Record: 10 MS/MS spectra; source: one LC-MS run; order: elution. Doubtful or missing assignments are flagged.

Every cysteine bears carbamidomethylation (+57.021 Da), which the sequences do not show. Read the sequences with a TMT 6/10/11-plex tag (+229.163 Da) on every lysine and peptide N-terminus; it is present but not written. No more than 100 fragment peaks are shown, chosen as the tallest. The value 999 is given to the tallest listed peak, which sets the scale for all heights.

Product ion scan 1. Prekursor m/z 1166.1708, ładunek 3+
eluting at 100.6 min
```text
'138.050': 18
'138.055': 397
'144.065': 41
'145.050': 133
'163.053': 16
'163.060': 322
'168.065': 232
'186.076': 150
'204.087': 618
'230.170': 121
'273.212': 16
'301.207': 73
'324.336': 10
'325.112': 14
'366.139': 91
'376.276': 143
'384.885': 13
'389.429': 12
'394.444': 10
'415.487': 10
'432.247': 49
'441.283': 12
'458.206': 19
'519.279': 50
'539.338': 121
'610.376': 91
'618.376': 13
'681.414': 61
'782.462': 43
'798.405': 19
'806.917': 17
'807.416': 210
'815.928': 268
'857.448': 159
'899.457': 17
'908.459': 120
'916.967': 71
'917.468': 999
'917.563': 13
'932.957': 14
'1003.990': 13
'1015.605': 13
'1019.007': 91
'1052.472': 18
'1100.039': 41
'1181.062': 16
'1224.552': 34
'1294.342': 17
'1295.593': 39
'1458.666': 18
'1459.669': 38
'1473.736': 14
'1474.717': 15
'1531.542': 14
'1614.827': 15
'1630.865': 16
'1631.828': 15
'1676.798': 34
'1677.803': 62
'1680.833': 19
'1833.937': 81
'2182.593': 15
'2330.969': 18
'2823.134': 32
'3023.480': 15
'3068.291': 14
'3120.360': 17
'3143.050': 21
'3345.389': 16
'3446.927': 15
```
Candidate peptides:
1. AMSSN(HexNAc2Hex9)ETAAYK via the M+1 peak: 90%
Assigned peaks: 138.055 is HexNAc fragment | 144.065 is HexNAc fragment | 168.065 is HexNAc-2H2O | 186.076 is HexNAc-H2O | 204.087 is HexNAc | 230.170 is whole tag | 273.212 is a1 | 301.207 is b1 | 366.139 is HexHexNAc | 376.276 is y1 | 432.247 is b2 | 519.279 is b3 | 539.338 is y2 | 610.376 is y3 | 681.414 is y4 | 782.462 is y5 | 815.928 is Y0++ | 917.468 is Y1++ | 1019.007 is Y2++ | 1100.039 is Y3++ | 1181.062 is Y4++ | 1630.865 is Y0 | 1833.937 is Y1

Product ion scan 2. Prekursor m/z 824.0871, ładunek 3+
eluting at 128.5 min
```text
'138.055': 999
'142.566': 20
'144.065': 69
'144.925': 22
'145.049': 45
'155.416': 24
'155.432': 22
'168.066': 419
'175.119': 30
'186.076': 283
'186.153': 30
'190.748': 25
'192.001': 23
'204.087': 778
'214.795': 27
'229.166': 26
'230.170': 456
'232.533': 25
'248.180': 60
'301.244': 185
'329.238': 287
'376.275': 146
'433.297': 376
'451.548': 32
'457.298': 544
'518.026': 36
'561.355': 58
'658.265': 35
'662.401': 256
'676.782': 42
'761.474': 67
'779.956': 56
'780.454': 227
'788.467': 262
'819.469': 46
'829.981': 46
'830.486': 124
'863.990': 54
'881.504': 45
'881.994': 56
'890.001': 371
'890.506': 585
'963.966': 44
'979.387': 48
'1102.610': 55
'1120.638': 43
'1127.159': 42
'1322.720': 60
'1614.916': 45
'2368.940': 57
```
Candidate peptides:
1. VQPFN(HexNAc2Hex3)VTQGK via the M+2 peak: 90%
Assigned peaks: 138.055 is HexNAc fragment | 144.065 is HexNAc fragment | 168.066 is HexNAc-2H2O | 186.076 is HexNAc-H2O | 204.087 is HexNAc | 230.170 is whole tag | 301.244 is a1 | 329.238 is b1 | 376.275 is y1 | 433.297 is y2 | 457.298 is b2 | 561.355 is y3 | 662.401 is y4 | 761.474 is y5 | 788.467 is Y0++ | 890.001 is Y1++ | 890.506 is Y1++ isotope | 1102.610 is y8-NH3

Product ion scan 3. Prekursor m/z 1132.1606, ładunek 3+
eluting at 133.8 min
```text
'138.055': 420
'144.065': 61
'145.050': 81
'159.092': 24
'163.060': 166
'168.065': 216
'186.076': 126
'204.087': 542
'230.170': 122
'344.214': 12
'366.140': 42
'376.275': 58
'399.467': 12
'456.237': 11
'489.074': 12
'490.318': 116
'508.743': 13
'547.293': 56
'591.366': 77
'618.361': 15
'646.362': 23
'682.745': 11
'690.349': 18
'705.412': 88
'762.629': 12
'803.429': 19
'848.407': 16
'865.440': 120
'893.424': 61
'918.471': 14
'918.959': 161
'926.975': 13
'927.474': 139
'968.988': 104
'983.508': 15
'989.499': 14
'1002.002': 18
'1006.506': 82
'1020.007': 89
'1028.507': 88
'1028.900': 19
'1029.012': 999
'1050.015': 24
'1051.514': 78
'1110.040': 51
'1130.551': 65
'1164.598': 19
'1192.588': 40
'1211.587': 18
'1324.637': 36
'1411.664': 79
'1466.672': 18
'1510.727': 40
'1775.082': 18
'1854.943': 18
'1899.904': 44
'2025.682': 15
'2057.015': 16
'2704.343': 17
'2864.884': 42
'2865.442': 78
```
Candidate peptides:
1. N(HexNAc2Hex7)VSCLWCNTNK: 90%
Assigned peaks: 138.055 is HexNAc fragment | 144.065 is HexNAc fragment | 159.092 is imm(W) | 168.065 is HexNAc-2H2O | 186.076 is HexNAc-H2O | 204.087 is HexNAc | 230.170 is whole tag | 344.214 is b1 | 366.140 is HexHexNAc | 376.275 is y1 | 490.318 is y2 | 591.366 is y3 | 690.349 is b4 | 705.412 is y4 | 803.429 is b5 | 848.407 is y5-NH3 | 865.440 is y5 | 927.474 is Y0++ | 989.499 is b6 | 1029.012 is Y1++ | 1051.514 is y6 | 1130.551 is Y2++ | 1164.598 is y7 | 1211.587 is Y3++ | 1324.637 is y8 | 1411.664 is y9 | 1510.727 is y10 | 2057.015 is Y1

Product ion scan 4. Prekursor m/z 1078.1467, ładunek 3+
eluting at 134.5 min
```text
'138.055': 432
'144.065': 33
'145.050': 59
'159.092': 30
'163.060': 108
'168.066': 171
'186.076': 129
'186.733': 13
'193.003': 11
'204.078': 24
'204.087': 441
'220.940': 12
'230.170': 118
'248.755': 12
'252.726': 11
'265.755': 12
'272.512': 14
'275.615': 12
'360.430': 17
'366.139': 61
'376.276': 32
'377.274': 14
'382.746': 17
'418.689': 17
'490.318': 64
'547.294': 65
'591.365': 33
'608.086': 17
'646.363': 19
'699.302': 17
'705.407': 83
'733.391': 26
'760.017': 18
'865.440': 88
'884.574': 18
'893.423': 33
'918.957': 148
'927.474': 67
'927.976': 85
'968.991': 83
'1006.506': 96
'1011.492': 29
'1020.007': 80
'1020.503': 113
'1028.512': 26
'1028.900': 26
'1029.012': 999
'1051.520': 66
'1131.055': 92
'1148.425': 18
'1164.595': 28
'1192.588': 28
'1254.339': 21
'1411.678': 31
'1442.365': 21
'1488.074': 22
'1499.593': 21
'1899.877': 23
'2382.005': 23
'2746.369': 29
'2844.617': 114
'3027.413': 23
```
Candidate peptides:
1. N(HexNAc2Hex6)VSCLWCNTNK: 90%
Assigned peaks: 138.055 is HexNAc fragment | 144.065 is HexNAc fragment | 159.092 is imm(W) | 168.066 is HexNAc-2H2O | 186.076 is HexNAc-H2O | 204.087 is HexNAc | 230.170 is whole tag | 366.139 is HexHexNAc | 376.276 is y1 | 490.318 is y2 | 591.365 is y3 | 705.407 is y4 | 865.440 is y5 | 927.474 is Y0++ | 927.976 is Y0++ isotope | 1029.012 is Y1++ | 1051.520 is y6 | 1164.595 is y7 | 1411.678 is y9

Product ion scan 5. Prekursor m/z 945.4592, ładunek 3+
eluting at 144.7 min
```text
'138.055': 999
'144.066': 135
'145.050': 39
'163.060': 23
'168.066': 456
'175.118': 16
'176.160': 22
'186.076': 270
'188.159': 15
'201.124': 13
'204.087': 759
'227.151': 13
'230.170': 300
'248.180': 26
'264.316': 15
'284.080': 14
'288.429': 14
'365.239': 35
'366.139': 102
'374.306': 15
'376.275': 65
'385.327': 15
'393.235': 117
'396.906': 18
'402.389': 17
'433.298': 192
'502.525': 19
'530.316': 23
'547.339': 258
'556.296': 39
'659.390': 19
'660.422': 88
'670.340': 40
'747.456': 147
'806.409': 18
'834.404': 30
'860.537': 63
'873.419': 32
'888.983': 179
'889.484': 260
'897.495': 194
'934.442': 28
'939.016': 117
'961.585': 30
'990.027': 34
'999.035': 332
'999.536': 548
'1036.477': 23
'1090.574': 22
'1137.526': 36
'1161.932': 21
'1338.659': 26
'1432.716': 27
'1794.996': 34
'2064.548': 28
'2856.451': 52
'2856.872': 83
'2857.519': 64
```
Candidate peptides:
1. YYNYTLSINGK carrying about 1038 Da of N-glycan of unsettled composition, taking the precursor as the M+2 isotope peak: 90%
Assigned peaks: 138.055 is HexNAc fragment | 144.066 is HexNAc fragment | 168.066 is HexNAc-2H2O | 186.076 is HexNAc-H2O | 201.124 is int. LS | 204.087 is HexNAc | 230.170 is whole tag | 365.239 is a1 | 366.139 is HexHexNAc | 376.275 is y1 | 393.235 is b1 | 433.298 is y2 | 530.316 is y3-NH3 | 547.339 is y3 | 556.296 is b2 | 660.422 is y4 | 670.340 is b3 | 747.456 is y5 | 860.537 is y6 | 897.495 is Y0++ | 934.442 is b5 | 961.585 is y7 | 999.035 is Y1++ | 999.536 is Y1++ isotope

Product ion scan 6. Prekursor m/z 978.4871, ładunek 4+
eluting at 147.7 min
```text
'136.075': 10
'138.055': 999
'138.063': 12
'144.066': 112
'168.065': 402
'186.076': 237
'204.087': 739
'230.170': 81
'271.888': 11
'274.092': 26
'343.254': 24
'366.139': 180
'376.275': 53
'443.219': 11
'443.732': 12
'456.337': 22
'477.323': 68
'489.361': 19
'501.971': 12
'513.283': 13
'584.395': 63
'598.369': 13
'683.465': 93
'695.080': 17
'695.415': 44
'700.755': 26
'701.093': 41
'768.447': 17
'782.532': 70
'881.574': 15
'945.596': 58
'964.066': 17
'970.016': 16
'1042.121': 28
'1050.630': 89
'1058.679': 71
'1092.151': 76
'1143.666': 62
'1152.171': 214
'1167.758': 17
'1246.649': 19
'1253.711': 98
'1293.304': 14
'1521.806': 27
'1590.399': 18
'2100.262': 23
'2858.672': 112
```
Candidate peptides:
1. LLQVVYLHSNNITK carrying about 1810 Da of N-glycan of unsettled composition, taking the precursor as the M+1 isotope peak: 90%
Assigned peaks: 136.075 is imm(Y) | 138.055 is HexNAc fragment | 144.066 is HexNAc fragment | 168.065 is HexNAc-2H2O | 186.076 is HexNAc-H2O | 204.087 is HexNAc | 230.170 is whole tag | 343.254 is b1 | 366.139 is HexHexNAc | 376.275 is y1 | 456.337 is b2 | 477.323 is y2 | 513.283 is y7-NH3++ | 584.395 is b3 | 598.369 is b8++ | 683.465 is b4 | 700.755 is Y0+++ | 701.093 is Y0+++ isotope | 768.447 is Y1+++ | 782.532 is b5 | 945.596 is b6 | 1050.630 is Y0++ | 1058.679 is b7 | 1152.171 is Y1++ | 1253.711 is Y2++ | 2100.262 is Y0

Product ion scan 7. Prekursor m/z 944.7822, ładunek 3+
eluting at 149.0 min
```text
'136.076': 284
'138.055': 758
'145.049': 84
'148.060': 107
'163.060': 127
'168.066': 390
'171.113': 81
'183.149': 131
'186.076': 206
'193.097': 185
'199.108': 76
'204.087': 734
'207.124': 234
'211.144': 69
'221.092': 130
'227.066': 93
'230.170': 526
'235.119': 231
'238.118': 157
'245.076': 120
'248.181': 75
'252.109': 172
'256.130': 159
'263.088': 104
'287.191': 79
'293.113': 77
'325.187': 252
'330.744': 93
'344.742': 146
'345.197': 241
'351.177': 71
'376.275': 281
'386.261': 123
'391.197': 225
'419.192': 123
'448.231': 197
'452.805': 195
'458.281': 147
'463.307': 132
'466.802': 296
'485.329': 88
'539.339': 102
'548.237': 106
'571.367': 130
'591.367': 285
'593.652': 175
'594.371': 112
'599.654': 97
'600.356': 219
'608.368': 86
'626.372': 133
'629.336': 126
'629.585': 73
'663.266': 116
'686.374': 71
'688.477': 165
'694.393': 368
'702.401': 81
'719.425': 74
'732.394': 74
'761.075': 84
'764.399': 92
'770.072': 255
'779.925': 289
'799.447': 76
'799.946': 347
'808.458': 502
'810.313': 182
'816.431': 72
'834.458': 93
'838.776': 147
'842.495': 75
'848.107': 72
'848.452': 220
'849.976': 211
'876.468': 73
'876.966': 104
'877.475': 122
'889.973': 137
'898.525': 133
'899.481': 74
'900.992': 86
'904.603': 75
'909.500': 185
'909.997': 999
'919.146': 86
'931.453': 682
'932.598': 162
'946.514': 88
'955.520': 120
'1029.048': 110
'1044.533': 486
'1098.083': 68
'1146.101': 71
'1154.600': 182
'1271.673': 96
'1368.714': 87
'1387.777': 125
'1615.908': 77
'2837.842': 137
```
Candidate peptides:
1. DILN(HexNAc2Hex5)GTFSYK: 90%
Assigned peaks: 136.076 is imm(Y) | 138.055 is HexNAc fragment | 168.066 is HexNAc-2H2O | 186.076 is HexNAc-H2O | 204.087 is HexNAc | 230.170 is whole tag | 345.197 is b1 | 376.275 is y1 | 458.281 is b2 | 539.339 is y2 | 571.367 is b3 | 626.372 is y3 | 808.458 is Y0++ | 909.997 is Y1++ | 1615.908 is Y0

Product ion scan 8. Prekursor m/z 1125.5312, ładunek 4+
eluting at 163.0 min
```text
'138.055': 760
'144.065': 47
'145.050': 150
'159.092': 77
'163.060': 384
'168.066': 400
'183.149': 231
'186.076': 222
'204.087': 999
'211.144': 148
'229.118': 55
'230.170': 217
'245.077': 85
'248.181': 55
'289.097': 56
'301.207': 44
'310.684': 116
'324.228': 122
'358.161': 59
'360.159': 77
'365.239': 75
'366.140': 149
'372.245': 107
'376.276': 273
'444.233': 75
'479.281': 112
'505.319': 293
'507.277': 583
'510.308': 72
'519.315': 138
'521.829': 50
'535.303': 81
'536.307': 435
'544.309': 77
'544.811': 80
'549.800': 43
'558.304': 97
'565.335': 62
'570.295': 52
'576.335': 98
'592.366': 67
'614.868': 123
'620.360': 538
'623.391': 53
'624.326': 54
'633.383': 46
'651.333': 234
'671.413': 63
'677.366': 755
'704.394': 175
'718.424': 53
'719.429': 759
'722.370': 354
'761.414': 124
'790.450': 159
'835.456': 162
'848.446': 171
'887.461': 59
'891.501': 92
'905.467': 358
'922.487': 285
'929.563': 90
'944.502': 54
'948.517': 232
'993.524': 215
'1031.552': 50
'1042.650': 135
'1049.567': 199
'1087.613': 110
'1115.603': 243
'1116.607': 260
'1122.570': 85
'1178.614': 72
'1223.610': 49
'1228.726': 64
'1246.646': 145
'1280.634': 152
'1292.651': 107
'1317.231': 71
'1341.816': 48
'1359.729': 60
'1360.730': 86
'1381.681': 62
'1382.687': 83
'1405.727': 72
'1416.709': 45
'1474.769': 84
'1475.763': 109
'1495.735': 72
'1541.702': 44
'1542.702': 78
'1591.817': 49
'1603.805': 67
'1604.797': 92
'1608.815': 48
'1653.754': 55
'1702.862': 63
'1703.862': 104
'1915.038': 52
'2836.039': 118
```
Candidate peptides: no reliable match

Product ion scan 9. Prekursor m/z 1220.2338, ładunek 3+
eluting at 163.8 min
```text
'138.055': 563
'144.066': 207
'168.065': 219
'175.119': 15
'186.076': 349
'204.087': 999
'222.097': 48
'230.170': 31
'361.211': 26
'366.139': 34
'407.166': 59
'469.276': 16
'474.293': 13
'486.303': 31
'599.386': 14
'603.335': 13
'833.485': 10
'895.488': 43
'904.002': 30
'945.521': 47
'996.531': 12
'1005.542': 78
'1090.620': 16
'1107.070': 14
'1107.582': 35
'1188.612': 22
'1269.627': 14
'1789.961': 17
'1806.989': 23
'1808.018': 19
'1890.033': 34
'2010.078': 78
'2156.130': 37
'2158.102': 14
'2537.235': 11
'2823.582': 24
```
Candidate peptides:
1. MIEN(HexNAc6Hex3Fuc1)GSLSFLPTLR via the M+1 peak: 90%
Assigned peaks: 138.055 is HexNAc fragment | 144.066 is HexNAc fragment | 168.065 is HexNAc-2H2O | 175.119 is y1 | 186.076 is HexNAc-H2O | 204.087 is HexNAc | 230.170 is whole tag | 361.211 is b1 | 366.139 is HexHexNAc | 469.276 is y4-NH3 | 474.293 is b2 | 486.303 is y4 | 599.386 is y5 | 603.335 is b3 | 833.485 is y7 | 904.002 is Y0++ | 1005.542 is Y1++ | 1090.620 is y10 | 1107.070 is Y2++ | 1107.582 is Y2++ isotope | 1806.989 is Y0 | 2010.078 is Y1 | 2156.130 is Y1+Fuc | 2537.235 is Y4

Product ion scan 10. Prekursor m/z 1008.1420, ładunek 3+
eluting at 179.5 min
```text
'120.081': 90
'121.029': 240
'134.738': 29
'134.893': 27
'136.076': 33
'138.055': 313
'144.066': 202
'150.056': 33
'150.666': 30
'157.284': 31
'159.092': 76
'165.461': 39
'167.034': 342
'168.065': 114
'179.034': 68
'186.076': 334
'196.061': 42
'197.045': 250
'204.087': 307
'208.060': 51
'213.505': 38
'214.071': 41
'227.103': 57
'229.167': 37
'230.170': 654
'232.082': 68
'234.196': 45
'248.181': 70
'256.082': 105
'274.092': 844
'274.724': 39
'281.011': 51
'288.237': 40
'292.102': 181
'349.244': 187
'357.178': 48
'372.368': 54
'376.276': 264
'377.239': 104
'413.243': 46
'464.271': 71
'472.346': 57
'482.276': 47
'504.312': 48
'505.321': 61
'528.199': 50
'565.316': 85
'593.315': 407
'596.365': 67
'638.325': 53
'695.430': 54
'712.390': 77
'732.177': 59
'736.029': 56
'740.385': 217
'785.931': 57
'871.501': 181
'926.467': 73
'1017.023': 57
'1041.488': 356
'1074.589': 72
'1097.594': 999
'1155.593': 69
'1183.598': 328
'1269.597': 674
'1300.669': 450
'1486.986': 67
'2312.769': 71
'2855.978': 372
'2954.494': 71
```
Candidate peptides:
1. FSEFWDLDPEVRPTSAVAA, carrying O-linked sugar of composition HexNAc1Hex1NeuAc1 (+656.228 Da) at an undetermined site: 90%
Assigned peaks: 120.081 is imm(F) | 138.055 is HexNAc fragment | 144.066 is HexNAc fragment | 159.092 is imm(W) | 168.065 is HexNAc-2H2O | 186.076 is HexNAc-H2O | 204.087 is HexNAc | 227.103 is int. PE | 230.170 is whole tag | 274.092 is NeuAc-H2O | 292.102 is NeuAc | 349.244 is a1 | 357.178 is int. PTSA | 377.239 is b1 | 464.271 is b2 | 482.276 is int. PEVR | 565.316 is a3 | 593.315 is b3 | 712.390 is a4 | 740.385 is b4 | 871.501 is y9 | 926.467 is b5 | 1041.488 is b6 | 1097.594 is y11 | 1183.598 is Y0++ | 1269.597 is b8

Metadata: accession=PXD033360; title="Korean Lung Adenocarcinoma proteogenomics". The sample was prepared from Homo sapiens. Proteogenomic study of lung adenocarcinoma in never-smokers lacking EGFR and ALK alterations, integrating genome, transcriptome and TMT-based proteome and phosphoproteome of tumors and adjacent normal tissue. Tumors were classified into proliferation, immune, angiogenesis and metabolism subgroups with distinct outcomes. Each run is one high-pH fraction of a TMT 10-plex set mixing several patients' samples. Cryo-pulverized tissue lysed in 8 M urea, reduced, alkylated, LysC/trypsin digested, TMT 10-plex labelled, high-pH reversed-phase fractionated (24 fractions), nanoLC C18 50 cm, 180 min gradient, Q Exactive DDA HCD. Recorded for this sample: material: lung tissue; clinical group: never-smoker lung adenocarcinoma without EGFR or ALK alteration; extract: tryptic peptides, high-pH reversed-phase fraction, global proteome; fraction: 10. Proteolysis was carried out with trypsin. The fragmentation method was HCD, and the measurements were made on Q Exactive.